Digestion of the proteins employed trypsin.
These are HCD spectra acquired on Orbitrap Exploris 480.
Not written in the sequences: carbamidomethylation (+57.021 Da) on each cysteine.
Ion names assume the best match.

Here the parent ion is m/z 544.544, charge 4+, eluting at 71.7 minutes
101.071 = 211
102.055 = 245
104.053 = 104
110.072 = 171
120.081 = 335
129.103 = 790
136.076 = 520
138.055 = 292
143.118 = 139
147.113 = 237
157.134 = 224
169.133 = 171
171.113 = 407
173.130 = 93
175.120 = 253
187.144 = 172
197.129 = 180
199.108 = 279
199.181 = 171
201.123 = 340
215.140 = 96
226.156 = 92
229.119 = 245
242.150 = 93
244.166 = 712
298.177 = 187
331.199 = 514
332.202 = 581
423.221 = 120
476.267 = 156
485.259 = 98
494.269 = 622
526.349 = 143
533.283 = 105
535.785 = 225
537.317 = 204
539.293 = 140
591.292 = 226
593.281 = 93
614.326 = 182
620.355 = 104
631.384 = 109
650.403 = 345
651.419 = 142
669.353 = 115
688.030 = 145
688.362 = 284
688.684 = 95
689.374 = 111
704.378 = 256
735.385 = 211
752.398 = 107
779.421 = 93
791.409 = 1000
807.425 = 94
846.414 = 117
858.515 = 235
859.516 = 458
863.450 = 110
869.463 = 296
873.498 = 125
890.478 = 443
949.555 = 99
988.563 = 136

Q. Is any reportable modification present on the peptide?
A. No, none to report.

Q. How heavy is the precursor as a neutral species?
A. 2174.147 Da, the result of (m/z minus 1.00728) times 4.

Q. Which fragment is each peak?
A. 101.071 imm. Q | 110.072 imm. H | 136.076 imm. Y | 143.118 a2 | 171.113 b2 | 175.120 y1 | 242.150 b3 | 537.317 y4 | 614.326 y10^2 | 620.355 b7 | 650.403 y5 | 669.353 y11-18^2 | 688.030 y19^3 | 688.362 y19^3+i | 949.555 y8

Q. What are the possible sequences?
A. LGAAHLGLSQYDDAILAYKR, probability 99%

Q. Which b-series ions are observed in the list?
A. b2, b3 and b7.

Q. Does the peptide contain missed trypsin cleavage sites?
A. Missed cleavages: 1; C-terminal to K19.

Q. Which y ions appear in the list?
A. y1, y4, y5, y8, y10 and y19.

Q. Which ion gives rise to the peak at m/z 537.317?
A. What appears at m/z 537.317 is y4, namely the last 4 residues (AYKR), charge 1+.